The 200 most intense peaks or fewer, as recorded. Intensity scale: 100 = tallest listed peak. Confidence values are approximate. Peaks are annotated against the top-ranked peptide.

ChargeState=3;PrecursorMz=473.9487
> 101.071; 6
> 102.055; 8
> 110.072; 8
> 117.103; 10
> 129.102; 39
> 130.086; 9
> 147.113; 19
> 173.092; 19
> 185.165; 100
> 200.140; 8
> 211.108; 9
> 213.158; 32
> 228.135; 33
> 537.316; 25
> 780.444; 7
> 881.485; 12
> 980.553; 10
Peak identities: [(147.113, "y1"), (537.316, "y5"), (780.444, "y7"), (881.485, "y8"), (980.553, "y9"), (213.158, "b2"), (129.102, "y1-H2O"), (130.086, "y1-NH3"), (185.165, "a2"), (200.140, "int VQ-CO"), (228.135, "int VQ"), (101.071, "imm Q"), (110.072, "imm H")]
Proposed peptides:
#1 VLVQVTKDPVGHK, probability 99%
Modified residues: none
Molecular formula: C64H110N18O18
Cleavages seen: 6 of 12

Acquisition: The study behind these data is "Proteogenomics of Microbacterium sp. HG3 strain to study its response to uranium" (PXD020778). The sample was prepared from Microbacterium sp. Sample details: strain: HG3. Digestion: trypsin. The mass spectrometer used for acquisition was Q Exactive HF.